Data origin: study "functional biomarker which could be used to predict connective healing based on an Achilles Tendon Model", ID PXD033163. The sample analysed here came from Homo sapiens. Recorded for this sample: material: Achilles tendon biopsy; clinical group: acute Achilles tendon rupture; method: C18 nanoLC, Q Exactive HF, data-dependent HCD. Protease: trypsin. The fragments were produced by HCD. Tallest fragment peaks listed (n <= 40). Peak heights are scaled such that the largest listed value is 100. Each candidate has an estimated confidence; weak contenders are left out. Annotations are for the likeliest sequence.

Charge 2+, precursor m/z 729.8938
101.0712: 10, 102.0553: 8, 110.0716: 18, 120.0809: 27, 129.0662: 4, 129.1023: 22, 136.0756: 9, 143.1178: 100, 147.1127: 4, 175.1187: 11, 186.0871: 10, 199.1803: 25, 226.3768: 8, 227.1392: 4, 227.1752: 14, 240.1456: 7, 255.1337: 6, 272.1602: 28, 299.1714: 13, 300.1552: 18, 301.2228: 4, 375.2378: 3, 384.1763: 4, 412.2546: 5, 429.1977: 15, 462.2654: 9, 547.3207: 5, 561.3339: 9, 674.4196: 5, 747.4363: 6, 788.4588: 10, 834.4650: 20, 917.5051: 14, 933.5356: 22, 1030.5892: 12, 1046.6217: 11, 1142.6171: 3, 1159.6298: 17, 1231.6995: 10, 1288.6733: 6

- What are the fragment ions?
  {"102.06": "imm(E)", "143.12": "a1", "175.12": "y1", "272.16": "a2", "300.16": "b2", "375.24": "y3", "429.20": "b3", "462.27": "y4", "561.33": "y5", "674.42": "y6", "788.46": "y7", "917.51": "y8", "1030.59": "y9", "1159.63": "y10", "1288.67": "y11"}

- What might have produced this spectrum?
  (+57.02)-LEELENLVSSLR (85%)

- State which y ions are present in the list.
  y1, y3, y4, y5, y6, y7, y8, y9, y10 and y11.